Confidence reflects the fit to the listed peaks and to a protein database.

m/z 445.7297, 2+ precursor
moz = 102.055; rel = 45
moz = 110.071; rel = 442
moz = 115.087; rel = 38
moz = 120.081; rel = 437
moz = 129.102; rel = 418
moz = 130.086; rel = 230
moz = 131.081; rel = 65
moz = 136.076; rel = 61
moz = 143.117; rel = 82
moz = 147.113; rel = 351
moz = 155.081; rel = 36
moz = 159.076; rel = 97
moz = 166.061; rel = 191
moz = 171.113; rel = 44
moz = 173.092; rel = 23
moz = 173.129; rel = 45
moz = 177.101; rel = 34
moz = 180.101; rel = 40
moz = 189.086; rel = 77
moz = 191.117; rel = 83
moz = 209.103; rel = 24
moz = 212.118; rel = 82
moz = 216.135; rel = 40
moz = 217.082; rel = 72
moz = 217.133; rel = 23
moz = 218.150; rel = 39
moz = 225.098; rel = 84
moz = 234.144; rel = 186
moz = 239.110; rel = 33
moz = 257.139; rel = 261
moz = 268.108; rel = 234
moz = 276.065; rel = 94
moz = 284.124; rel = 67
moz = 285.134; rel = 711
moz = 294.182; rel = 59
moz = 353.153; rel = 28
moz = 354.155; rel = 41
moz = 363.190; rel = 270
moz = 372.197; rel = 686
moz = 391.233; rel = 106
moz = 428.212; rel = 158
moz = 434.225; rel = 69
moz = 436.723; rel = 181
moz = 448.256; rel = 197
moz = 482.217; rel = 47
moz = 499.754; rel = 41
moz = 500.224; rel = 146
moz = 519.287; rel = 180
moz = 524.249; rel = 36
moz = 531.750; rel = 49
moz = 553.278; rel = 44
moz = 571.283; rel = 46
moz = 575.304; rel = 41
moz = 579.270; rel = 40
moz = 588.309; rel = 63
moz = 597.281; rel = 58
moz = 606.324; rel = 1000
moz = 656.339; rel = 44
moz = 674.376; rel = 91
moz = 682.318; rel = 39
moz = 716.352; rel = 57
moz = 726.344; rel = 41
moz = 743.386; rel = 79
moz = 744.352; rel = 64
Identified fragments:
mz,ion
606.324,y6
285.134,b2
372.197,y7^2+
110.071,immonium H
120.081,immonium F
129.102,y1-H2O
147.113,y1
363.190,y7-H2O^2+
257.139,a2
130.086,y1-NH3
448.256,y4
436.723,parent-H2O^2+
519.287,y5
500.224,b5
391.233,y3
159.076,SA internal
225.098,HS internal
743.386,y7
131.081,SA-CO internal
744.352,b7
588.309,y6-H2O
294.182,y2
597.281,b6
716.352,a7
482.217,b5-H2O
726.344,b7-H2O
354.155,b3-H2O
579.270,b6-H2O
155.081,GP internal
353.153,HSAG internal
Rank 1: FHSAGPFK
Probability: 99%
Alternative assignments: none close
Elemental formula: C43H59N11O10
Calculated mass: 889.4446 Da
Precursor error: +0.2 ppm
Share of listed intensity explained: 74%
Bond coverage: 7 of 7
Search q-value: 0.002

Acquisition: The sample: run type: standard; material: synthetic tryptic peptide pool. The instrument was Orbitrap Fusion ETD, and the fragmentation method was HCD. The peptides are synthetic standards.